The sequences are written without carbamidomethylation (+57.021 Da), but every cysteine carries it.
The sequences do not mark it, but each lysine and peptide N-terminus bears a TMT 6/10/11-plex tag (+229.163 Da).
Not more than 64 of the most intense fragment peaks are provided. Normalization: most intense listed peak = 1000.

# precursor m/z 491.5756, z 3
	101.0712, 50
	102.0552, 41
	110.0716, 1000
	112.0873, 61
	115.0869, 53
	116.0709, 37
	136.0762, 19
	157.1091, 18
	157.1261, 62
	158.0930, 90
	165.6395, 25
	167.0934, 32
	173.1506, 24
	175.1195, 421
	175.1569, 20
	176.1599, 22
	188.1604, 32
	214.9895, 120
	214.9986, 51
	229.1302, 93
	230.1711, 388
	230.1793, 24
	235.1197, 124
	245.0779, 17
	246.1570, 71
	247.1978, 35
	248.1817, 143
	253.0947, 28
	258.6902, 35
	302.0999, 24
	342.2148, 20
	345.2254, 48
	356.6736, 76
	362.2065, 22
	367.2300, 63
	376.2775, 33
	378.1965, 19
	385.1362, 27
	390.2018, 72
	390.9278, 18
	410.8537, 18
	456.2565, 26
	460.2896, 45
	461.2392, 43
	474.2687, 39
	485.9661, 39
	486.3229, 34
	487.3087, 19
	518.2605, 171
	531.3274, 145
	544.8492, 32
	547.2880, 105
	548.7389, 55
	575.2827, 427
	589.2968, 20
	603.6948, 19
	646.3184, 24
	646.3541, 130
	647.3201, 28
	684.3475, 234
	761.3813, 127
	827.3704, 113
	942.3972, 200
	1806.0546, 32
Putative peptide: CAGGHDDATLAR, probability 99%
PTMs: only the fixed ones
Intensity explained: 69%
Taxon: Homo sapiens
Neutral mass: 1471.705 Da
Peak identities: {"110.0716": "immonium H", "112.0873": "immonium R-NH3", "157.1091": "y1-H2O", "158.0930": "y1-NH3", "175.1195": "y1", "229.1302": "y2-NH3", "230.1711": "tag ion", "246.1570": "y2", "253.0947": "int HD", "302.0999": "int DDA", "342.2148": "y3-NH3", "356.6736": "b5(2+)", "362.2065": "a1", "390.2018": "b1", "460.2896": "y4", "461.2392": "b2", "518.2605": "b3", "531.3274": "y5", "547.2880": "a4", "548.7389": "b9-H2O(2+)", "575.2827": "b4", "646.3541": "y6", "761.3813": "y7", "827.3704": "b6", "942.3972": "b7"}

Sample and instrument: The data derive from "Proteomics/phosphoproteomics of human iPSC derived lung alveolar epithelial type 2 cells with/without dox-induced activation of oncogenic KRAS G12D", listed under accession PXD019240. organism=Homo sapiens. Conditions of this sample: strain: iPSC line with NKX2-1 GFP and SFTPC tdTomato reporters; material: iPSC-derived alveolar epithelial type 2 cells; genotype: doxycycline-inducible KRAS G12D in AAVS1; extract: whole proteome; tmt mix: doxycycline vs vehicle. Proteolysis: trypsin. Measured on Q Exactive HF-X. Fragment m/z values are singly charged equivalents where a charge could be assigned, and as recorded otherwise.